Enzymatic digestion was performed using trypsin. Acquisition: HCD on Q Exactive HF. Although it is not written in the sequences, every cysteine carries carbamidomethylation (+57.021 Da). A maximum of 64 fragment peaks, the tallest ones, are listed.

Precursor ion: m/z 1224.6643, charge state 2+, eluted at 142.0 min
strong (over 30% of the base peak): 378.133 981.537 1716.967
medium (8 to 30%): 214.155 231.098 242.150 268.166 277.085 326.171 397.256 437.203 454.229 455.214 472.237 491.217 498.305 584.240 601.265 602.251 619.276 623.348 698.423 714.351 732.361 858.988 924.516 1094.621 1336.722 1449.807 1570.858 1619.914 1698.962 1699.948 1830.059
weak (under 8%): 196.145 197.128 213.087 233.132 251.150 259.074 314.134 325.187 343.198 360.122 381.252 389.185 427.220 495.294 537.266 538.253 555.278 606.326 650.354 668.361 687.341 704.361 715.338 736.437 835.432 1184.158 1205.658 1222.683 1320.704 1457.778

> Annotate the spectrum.
397.256,y3 +HLK
498.305,y4 +T
698.423,y6 +SL
924.516,y8 +PE
981.537,y9 +G
1094.621,y10 +L
1222.683,y11 +Q
1336.722,y12 +N
1449.807,y13 +L
1619.914,y15 +GI
1716.967,y16 +P
858.988,y16++
1830.059,y17 +L
242.150,b2 +QI
343.198,b3 +T
472.237,b4 +E
619.276,b5 +M(ox)
732.361,b6 +L
1205.658,y11-NH3
1698.962,y16-H2O
1699.948,y16-NH3
325.187,b3-H2O
326.171,b3-NH3
454.229,b4-H2O
455.214,b4-NH3
555.278,b5-CH4SO
601.265,b5-H2O
602.251,b5-NH3
668.361,b6-CH4SO
714.351,b6-H2O
715.338,b6-NH3
214.155,a2
704.361,a6
213.087,int TE-H2O
231.098,int TE
251.150,int HL
259.074,int EM(ox)-H2O
268.166,int LPG
277.085,int EM(ox)
314.134,int PES
360.122,int TEM(ox)-H2O
378.133,int TEM(ox)
381.252,int LPGI
427.220,int PESL
491.217,int ITEM(ox)
495.294,int PGILN
623.348,int PGILNQ

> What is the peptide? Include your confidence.
  QITEM(ox)LPGILNQLGPESLTHLK	firm

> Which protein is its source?
Transcription factor BTF3 homolog (icd-1, Q18885, Caenorhabditis elegans), residues 100 to 121.